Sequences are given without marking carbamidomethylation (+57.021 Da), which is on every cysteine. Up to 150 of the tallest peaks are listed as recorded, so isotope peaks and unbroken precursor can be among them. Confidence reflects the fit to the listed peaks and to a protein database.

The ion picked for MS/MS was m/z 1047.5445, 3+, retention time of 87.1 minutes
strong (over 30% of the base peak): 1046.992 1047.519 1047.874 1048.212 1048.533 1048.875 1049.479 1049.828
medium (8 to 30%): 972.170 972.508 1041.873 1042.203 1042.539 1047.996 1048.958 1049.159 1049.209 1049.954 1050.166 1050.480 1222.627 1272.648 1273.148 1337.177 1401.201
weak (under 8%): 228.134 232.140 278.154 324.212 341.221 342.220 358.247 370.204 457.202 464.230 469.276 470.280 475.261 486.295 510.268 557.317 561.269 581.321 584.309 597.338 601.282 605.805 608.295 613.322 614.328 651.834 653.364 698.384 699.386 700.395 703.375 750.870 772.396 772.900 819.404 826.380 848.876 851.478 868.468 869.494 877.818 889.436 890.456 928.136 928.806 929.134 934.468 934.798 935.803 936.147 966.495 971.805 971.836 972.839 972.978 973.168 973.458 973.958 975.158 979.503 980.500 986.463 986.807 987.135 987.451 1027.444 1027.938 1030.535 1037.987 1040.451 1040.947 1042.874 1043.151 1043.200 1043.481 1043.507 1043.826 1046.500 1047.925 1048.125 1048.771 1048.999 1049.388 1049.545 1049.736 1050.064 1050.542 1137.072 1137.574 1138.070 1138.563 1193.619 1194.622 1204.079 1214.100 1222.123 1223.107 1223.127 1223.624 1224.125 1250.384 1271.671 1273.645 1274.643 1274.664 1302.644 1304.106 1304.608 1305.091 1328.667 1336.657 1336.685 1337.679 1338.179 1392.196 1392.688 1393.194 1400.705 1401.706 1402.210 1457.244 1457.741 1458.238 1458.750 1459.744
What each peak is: 232.14 = y2, 475.26 = y4, 703.38 = y6, 889.44 = y8, 1302.64 = y11, 651.83 = y11(2+), 772.40 = y13(2+), 1137.07 = y19(2+), 1193.62 = y20(2+), 1222.12 = y21(2+), 1272.65 = y22(2+), 1336.69 = y23(2+), 1400.71 = y24(2+), 1457.24 = y25(2+), 971.84 = y25(3+), 228.13 = b2, 341.22 = b3, 469.28 = b4, 597.34 = b5, 698.38 = b6, 1392.20 = y24-17(2+), 1041.87 = prec-17(3+), 470.28 = b4 iso1, 772.90 = y13(2+) iso1, 972.17 = y25(3+) iso1, 972.51 = y25(3+) iso2, 972.84 = y25(3+) iso3, 1042.20 = prec-17(3+) iso1, 1042.54 = prec-17(3+) iso2, 1042.87 = prec-17(3+) iso3, 1137.57 = y19(2+) iso1, 1138.07 = y19(2+) iso2, 1138.56 = y19(2+) iso3, 1222.63 = y21(2+) iso1, 1223.13 = y21(2+) iso2, 1223.62 = y21(2+) iso3, 1273.15 = y22(2+) iso1, 1273.65 = y22(2+) iso2, 1392.69 = y24-17(2+) iso1, 1393.19 = y24-17(2+) iso2, 1401.20 = y24(2+) iso1, 1401.71 = y24(2+) iso2, 1402.21 = y24(2+) iso3, 1457.74 = y25(2+) iso1, 1458.24 = y25(2+) iso2, 1458.75 = y25(2+) iso3
Suggested sequence: NILQQTGLSQTYLHQIWNLADIDKDGR [0.99]
Modified residues: none | Share of listed intensity explained: 20% | Stretches of unproven order: N1-I2, S9-H14, Q15-I16, W17-L19, A20-D21, I22-D23, K24-D25, G26-R27

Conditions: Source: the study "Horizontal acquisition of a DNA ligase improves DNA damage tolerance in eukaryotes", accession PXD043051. Sample origin: Adineta vaga. Sample conditions: material: whole animal soluble protein extract. Protease used: trypsin. These spectra were measured on timsTOF Pro.